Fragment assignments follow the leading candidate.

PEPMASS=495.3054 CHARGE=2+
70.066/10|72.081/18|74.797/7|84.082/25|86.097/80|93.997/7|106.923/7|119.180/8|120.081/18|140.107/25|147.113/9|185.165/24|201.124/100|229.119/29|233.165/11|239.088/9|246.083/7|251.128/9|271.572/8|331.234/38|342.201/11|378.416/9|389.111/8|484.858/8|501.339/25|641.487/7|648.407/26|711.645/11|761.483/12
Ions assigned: 147.11 y1 +K, 331.23 y2 +K(+56.03), 501.34 y4 +AV, 648.41 y5 +F, 761.48 y6 +I, 229.12 b2 +DI, 342.20 b3 +I, 201.12 a2, 72.08 immonium V, 84.08 immonium K-NH3, 86.10 immonium L/I, 120.08 immonium F
Best match: DIIFAVK(+56.03)K
Conf.: 0.85
Theoretical neutral mass: 988.5957 Da
Error: +0.5 ppm
Share of listed intensity explained: 69%
Backbone bonds with an ion: 5 of 7
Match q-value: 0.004
Protein match: Pyruvate dehydrogenase E1 component subunit beta, mitochondrial (Pdhb, Q9D051)
Protein's organism: Mus musculus
Precursor neutral mass: 988.596 Da

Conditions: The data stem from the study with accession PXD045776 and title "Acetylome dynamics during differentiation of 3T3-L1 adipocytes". The biological source of the sample is Mus musculus. Sample conditions: strain: 3T3-L1; material: differentiating adipocyte cells; extract: acetyl-lysine peptide immunoaffinity enrichment. The digesting enzyme was trypsin. The measurements were made on Q Exactive HF.